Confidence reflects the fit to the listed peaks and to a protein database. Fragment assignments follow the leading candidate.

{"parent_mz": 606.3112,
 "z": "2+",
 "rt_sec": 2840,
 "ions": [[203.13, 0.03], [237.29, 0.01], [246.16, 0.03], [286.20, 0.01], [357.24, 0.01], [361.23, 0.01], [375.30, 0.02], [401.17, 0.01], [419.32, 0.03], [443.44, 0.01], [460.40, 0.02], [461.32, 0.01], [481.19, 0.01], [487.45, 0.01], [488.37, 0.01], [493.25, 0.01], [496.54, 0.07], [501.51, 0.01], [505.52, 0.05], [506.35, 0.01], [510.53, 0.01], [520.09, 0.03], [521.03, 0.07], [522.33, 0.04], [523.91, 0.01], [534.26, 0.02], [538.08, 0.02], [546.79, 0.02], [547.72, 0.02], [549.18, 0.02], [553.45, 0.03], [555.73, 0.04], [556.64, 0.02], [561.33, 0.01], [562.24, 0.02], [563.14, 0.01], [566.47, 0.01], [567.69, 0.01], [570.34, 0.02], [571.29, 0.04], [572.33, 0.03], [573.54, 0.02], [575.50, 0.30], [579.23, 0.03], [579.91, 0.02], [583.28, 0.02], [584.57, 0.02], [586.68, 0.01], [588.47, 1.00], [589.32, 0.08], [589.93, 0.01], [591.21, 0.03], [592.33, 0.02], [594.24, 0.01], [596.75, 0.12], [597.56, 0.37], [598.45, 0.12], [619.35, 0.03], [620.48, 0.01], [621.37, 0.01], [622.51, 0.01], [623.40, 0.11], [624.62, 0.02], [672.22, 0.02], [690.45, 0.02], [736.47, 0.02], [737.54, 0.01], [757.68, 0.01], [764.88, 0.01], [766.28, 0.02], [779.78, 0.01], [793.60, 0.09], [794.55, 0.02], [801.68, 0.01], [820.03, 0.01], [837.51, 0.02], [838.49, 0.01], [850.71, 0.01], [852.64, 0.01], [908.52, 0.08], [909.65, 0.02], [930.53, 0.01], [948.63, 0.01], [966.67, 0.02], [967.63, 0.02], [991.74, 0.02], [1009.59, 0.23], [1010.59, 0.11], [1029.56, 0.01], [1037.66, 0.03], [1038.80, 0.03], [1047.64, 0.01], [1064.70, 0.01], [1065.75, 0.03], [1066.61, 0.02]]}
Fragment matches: y2 = 246.16, y3 = 375.30, y4 = 522.33, y5 = 623.40, y7 = 793.60, y8 = 908.52, y9 = 1009.59, b2 = 203.13, b4 = 419.32, b8 = 837.51, y10-H2O++ = 546.79, b6-H2O = 571.29, a10 = 1037.66, precursor-H2O++ = 597.56, y7 iso1 = 794.55, b8 iso1 = 838.49, y8 iso1 = 909.65, y9 iso1 = 1010.59
Shortlist:
1. TTTDGITFEVK (0.99)
PTMs: none
Elemental formula: C53H86N12O20
Calculated mass: 1210.6081 Da
Share of listed intensity explained: 31%
Bond coverage: 7 of 10
From protein: Zinc-ribbon domain-containing protein (SAMN02745229_03081, A0A1M6B3I8)
Species: Butyrivibrio fibrisolvens
Precursor neutral mass: 1210.608 Da
Residues the ladder does not order: G5-I6, V10-K11

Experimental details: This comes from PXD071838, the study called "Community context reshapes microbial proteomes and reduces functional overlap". The digest was prepared with trypsin. Acquired with CID fragmentation. Low-resolution MS/MS; allow 0.5 m/z on fragment masses.